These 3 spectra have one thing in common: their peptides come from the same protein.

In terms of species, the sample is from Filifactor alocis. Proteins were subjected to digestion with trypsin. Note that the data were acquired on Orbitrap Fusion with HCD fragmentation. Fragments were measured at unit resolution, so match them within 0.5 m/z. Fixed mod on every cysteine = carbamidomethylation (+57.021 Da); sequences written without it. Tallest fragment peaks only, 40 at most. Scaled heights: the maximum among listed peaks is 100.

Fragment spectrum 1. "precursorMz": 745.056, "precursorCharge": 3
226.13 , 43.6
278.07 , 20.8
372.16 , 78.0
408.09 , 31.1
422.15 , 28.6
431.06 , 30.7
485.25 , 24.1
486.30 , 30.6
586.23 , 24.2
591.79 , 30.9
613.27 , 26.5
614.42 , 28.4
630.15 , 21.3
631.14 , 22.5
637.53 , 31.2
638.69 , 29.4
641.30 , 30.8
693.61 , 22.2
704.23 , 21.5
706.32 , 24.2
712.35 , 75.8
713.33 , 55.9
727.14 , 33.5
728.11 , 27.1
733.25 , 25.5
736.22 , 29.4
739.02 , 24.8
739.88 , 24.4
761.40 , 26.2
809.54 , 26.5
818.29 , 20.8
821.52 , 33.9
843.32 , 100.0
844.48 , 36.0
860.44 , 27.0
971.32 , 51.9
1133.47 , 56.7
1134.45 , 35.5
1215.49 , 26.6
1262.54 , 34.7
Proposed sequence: LRELEAMQEDGTFDLLPKK [high]
Annotation: y3 (372.16); b7^2 (422.15); y4 (485.25); b8^2 (486.30); a5 (613.27); b5 (641.30); b6 (712.35); y6 (713.33); p-18^3 (739.02); y13^2 (761.40); b14-18^2 (809.54); b14^2 (818.29); b7 (843.32); b7 isotope (844.48); y7 (860.44); b8 (971.32); y10 (1133.47); y10 isotope (1134.45); b10 (1215.49); y11 (1262.54)

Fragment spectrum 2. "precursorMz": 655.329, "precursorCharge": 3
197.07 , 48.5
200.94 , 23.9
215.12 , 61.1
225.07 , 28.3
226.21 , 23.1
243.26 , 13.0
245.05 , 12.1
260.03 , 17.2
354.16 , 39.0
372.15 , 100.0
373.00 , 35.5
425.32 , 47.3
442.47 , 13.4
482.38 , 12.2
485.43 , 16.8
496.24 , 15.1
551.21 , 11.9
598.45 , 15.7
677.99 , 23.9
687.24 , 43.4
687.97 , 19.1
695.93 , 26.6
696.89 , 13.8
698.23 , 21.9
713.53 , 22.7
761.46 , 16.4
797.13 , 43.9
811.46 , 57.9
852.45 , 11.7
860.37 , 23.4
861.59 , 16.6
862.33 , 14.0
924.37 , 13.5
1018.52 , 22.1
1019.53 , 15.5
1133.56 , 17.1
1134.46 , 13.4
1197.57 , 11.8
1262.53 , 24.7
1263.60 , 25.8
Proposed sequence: ELEAMQEDGTFDLLPKK [high]
Annotation: a2 (215.12); b2-18 (225.07); b2 or y4^2 (243.26); y3-18 or b3-18 (354.16); y3 or b3 (372.15); y4 (485.43); y5 (598.45); y12^2 (695.93); y6 (713.53); y13^2 (761.46); y14^2 or b14^2 (797.13); y15-18^2 (852.45); y7 (860.37); y9 (1018.52); y9 isotope (1019.53); y10 (1133.56); y10 isotope (1134.46); y11 (1262.53)

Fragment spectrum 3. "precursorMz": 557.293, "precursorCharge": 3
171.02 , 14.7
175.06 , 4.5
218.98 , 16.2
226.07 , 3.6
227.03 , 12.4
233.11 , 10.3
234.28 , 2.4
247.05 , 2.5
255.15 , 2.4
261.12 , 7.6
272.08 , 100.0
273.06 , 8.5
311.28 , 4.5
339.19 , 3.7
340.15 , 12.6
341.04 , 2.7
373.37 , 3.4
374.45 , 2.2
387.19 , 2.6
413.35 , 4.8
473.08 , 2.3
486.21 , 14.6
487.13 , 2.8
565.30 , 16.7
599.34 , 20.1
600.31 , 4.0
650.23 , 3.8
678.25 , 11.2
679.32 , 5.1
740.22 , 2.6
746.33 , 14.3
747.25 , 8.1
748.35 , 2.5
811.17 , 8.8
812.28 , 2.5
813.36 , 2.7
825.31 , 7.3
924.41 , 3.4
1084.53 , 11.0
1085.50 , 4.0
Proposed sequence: DMPELPGAIFIVDPR [high]
Annotation: y1 (175.06); a2 (218.98); b2 (247.05); y2-17 (255.15); y2 (272.08); y3 (387.19); b4 (473.08); y4 (486.21); y4 isotope (487.13); y5 or y11^2 (599.34); b7 (740.22); y6 (746.33); y6 isotope (747.25); b8 (811.17); b8 isotope (812.28); b9 (924.41); y10 (1084.53); y10 isotope (1085.50)

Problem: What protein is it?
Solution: Small ribosomal subunit protein uS2 (rpsB, D6GRX9).

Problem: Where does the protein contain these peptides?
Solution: LRELEAMQEDGTFDLLPKK (115-133), ELEAMQEDGTFDLLPKK (117-133), DMPELPGAIFIVDPR (154-168).

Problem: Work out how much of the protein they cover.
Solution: The peptides include 34 of the 252 residues of the protein (13%).